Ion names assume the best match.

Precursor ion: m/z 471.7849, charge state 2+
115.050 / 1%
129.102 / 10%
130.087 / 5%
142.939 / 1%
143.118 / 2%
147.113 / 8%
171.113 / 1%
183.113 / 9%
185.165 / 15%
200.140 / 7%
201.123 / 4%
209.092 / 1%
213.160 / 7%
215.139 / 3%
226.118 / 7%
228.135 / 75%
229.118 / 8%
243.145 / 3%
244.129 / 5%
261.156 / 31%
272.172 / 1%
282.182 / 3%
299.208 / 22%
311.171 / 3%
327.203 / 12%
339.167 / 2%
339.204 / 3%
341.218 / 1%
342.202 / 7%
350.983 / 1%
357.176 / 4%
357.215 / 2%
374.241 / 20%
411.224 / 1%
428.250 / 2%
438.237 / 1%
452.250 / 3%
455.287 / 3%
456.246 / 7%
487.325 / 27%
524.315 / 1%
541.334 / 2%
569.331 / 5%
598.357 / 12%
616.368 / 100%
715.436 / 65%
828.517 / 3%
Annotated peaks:
147.113,y1
261.156,y2
374.241,y3
487.325,y4
616.368,y5
715.436,y6
828.517,y7
115.050,b2
228.135,b3
327.203,b4
456.246,b5
569.331,b6
129.102,y1-H2O
130.087,y1-NH3
243.145,y2-H2O
244.129,y2-NH3
357.215,y3-NH3
598.357,y5-H2O
438.237,b5-H2O
200.140,a3
299.208,a4
428.250,a5
541.334,a6
143.118,internal GL-CO
171.113,internal GL
185.165,internal LV-CO
201.123,internal VE-CO
213.160,internal LV
229.118,internal VE
341.218,internal IIN
342.202,internal LVE
455.287,internal LVEI
Candidate: GGLVEIINK, probability 99%
Mods: none | Formula: C42H75N11O13 | Calculated mass: 941.5546 Da | Explained intensity: 92% | Bonds covered: 7 of 8 | From protein: AT-rich interactive domain-containing protein 3B (ARID3B, Q8IVW6) | Position in protein: 260-268 | Neutral mass: 941.555 Da | Order taken from the database: none

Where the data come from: This sample is of Homo sapiens origin. Enzyme: trypsin. The experiment used HCD for fragmentation.